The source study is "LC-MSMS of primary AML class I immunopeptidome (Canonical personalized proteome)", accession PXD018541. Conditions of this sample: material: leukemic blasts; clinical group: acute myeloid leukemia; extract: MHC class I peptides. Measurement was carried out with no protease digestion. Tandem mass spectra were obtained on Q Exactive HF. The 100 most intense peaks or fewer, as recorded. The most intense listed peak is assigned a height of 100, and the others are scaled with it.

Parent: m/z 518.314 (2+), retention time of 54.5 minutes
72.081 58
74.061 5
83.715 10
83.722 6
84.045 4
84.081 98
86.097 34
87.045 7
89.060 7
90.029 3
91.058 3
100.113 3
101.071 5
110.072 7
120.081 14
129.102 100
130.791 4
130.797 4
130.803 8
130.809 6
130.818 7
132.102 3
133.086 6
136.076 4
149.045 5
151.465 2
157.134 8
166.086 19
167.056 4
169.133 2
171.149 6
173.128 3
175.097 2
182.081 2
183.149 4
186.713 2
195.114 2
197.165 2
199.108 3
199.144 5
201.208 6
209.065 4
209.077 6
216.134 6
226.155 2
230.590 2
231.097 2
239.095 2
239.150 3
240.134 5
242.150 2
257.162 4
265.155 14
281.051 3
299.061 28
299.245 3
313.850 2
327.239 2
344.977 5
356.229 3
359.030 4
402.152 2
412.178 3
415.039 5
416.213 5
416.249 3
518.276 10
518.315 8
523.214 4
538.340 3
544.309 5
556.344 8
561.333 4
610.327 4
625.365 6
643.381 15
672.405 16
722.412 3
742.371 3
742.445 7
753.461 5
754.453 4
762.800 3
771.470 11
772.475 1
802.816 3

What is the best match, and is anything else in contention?
KSSIQKVVF (99%)

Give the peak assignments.
84.08 [Imm-K-NH3] | 72.08 [Imm-V] | 86.10 [Imm-L/I] | 166.09 [y1] | 672.41 [b6] | 265.16 [y2] | 120.08 [Imm-F] | 771.47 [b7] | 518.32 [precursor 2+] | 216.13 [b2] | 753.46 [b7-H2O] | 416.21 [internal-SSIQ] | 544.31 [b5] | 101.07 [Imm-Q] | 754.45 [b7-NH3] | 84.05 [Imm-Q-NH3] | 416.25 [b4] | 199.11 [b2-NH3] | 356.23 [internal-QKV] | 327.24 [internal-KVV] | 772.48 [b7 M+1]